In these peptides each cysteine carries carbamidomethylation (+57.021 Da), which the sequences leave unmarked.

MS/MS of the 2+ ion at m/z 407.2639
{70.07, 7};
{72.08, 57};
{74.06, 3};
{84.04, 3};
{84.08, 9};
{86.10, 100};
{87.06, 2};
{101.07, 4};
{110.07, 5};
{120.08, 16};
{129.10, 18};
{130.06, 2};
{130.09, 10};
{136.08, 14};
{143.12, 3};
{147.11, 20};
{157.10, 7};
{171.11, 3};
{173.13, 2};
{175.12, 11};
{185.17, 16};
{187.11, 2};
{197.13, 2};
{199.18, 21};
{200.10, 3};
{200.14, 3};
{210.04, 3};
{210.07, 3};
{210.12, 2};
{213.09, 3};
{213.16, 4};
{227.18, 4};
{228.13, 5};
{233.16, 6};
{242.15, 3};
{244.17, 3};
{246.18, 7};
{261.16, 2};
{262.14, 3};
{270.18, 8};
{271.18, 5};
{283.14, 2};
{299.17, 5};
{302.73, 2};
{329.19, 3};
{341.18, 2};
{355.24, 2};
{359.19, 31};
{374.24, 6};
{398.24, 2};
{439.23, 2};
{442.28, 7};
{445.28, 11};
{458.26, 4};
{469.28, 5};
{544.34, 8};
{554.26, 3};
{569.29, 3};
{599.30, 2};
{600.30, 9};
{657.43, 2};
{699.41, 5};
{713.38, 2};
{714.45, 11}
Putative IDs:
1) VGLVAGAVK, probability 99%
Mods: none
Molecular formula: C37H68N10O10
Precursor error: +1.5 ppm
Bond coverage: 7 of 8
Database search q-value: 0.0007
Protein match: MICOS complex subunit MIC13 (CELE_W04C9.2, Q9TZE0)
Protein's organism: Caenorhabditis elegans
Peak assignments:
{70.07, 7} "none";
{72.08, 57} "imm V";
{74.06, 3} "none";
{84.04, 3} "none";
{84.08, 9} "imm K-NH3";
{86.10, 100} "imm L/I";
{87.06, 2} "none";
{101.07, 4} "none";
{110.07, 5} "none";
{120.08, 16} "none";
{129.10, 18} "a2";
{130.06, 2} "none";
{130.09, 10} "y1-NH3";
{136.08, 14} "none";
{143.12, 3} "internal GL-CO";
{147.11, 20} "y1";
{157.10, 7} "b2";
{171.11, 3} "internal GL";
{173.13, 2} "none";
{175.12, 11} "none";
{185.17, 16} "internal LV-CO";
{187.11, 2} "none";
{197.13, 2} "none";
{199.18, 21} "none";
{200.10, 3} "internal AGA";
{200.14, 3} "none";
{210.04, 3} "none";
{210.07, 3} "none";
{210.12, 2} "none";
{213.09, 3} "none";
{213.16, 4} "internal LV";
{227.18, 4} "none";
{228.13, 5} "internal VAG";
{233.16, 6} "none";
{242.15, 3} "none";
{244.17, 3} "none";
{246.18, 7} "y2";
{261.16, 2} "none";
{262.14, 3} "none";
{270.18, 8} "b3";
{271.18, 5} "none";
{283.14, 2} "none";
{299.17, 5} "internal VAGA";
{302.73, 2} "none";
{329.19, 3} "none";
{341.18, 2} "none";
{355.24, 2} "none";
{359.19, 31} "none";
{374.24, 6} "y4";
{398.24, 2} "none";
{439.23, 2} "none";
{442.28, 7} "none";
{445.28, 11} "y5";
{458.26, 4} "none";
{469.28, 5} "none";
{544.34, 8} "y6";
{554.26, 3} "none";
{569.29, 3} "none";
{599.30, 2} "none";
{600.30, 9} "none";
{657.43, 2} "y7";
{699.41, 5} "none";
{713.38, 2} "none";
{714.45, 11} "y8"

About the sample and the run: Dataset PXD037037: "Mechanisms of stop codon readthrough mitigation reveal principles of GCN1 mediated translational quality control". The study's record names Caenorhabditis elegans and Homo sapiens. The protease used was trypsin. Precursors were fragmented using HCD; instrument: Q Exactive HF.